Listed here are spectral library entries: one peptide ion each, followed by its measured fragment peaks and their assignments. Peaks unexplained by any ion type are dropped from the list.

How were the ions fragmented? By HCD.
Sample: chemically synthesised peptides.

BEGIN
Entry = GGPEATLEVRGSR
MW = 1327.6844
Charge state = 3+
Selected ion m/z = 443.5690
# m/z | intensidade | atribuição
115.050 | 3.0 | b2
127.087 | 3.9 | int(GP-CO)
155.082 | 4.1 | int(GP)
173.092 | 2.3 | int(AT)
175.119 | 4.0 | y1
187.144 | 2.6 | int(TL-CO)
199.108 | 11.7 | int(PE-CO)
212.103 | 3.9 | b3
215.139 | 1.9 | int(TL)
227.103 | 12.1 | int(PE)
284.124 | 2.3 | int(GPE)
287.675 | 23.7 | y5(2+)
298.140 | 3.8 | int(PEA)
313.151 | 1.4 | a4
319.173 | 3.4 | y3
341.144 | 1.6 | b4
352.196 | 2.6 | y6(2+)
405.555 | 29.8 | y11(3+)
408.738 | 7.7 | y7(2+)
450.257 | 1.7 | y8-H2O(2+)
458.247 | 2.6 | y4-NH3
459.262 | 30.0 | y8(2+)
485.776 | 7.0 | y9-H2O(2+)
494.781 | 100.0 | y9(2+)
550.297 | 26.8 | y10-H2O(2+)
557.315 | 4.5 | y5-NH3
559.302 | 92.7 | y10(2+)
574.346 | 1.5 | y5
607.828 | 14.1 | y11(2+)
686.359 | 6.0 | y6-NH3
799.443 | 2.8 | y7-NH3
END
Estimated confidence: confident, 99%

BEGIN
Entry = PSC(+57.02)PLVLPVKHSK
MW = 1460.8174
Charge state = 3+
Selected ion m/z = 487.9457
# m/z | intensidade | atribuição
129.102 | 10.4 | y1-H2O
147.113 | 5.5 | y1
157.097 | 4.6 | a2
185.092 | 5.3 | b2
310.212 | 6.0 | int(PLV)
327.111 | 11.8 | b3-H2O
339.209 | 7.9 | y6-H2O(2+)
345.122 | 12.7 | b3
348.213 | 46.1 | y6(2+)
371.207 | 10.3 | y3
404.756 | 13.1 | y7(2+)
470.247 | 5.2 | int(C(+57.02)PLV)
481.945 | 9.3 | p-H2O(3+)
499.299 | 7.5 | y4
555.258 | 35.4 | b5
559.358 | 27.0 | y10(2+)
598.365 | 6.9 | y5
626.332 | 9.2 | a6
636.317 | 15.8 | b6-H2O
639.374 | 18.3 | y11(2+)
654.327 | 62.1 | b6
677.408 | 9.3 | y6-H2O
682.889 | 20.3 | y12(2+)
695.419 | 100.0 | y6
767.408 | 8.4 | b7
808.504 | 12.6 | y7
907.571 | 4.8 | y8
END
Estimated confidence: confident, 99%

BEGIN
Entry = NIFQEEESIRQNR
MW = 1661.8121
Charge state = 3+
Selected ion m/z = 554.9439
# m/z | intensidade | atribuição
120.081 | 2.1 | immonium F
200.139 | 30.6 | a2
228.134 | 8.8 | b2
375.202 | 2.0 | b3
451.744 | 1.4 | y7(2+)
479.235 | 2.5 | y11(3+)
516.265 | 2.6 | y8(2+)
548.942 | 1.8 | p-H2O(3+)
580.786 | 8.6 | y9(2+)
635.815 | 1.5 | y10-H2O(2+)
636.304 | 3.3 | y10-NH3(2+)
644.815 | 18.1 | y10(2+)
709.342 | 1.1 | y11-H2O(2+)
709.833 | 1.9 | y11-NH3(2+)
718.349 | 100.0 | y11(2+)
774.887 | 1.1 | y12(2+)
775.393 | 1.5 | y12(2+) iso1
END
Estimated confidence: confident, 99%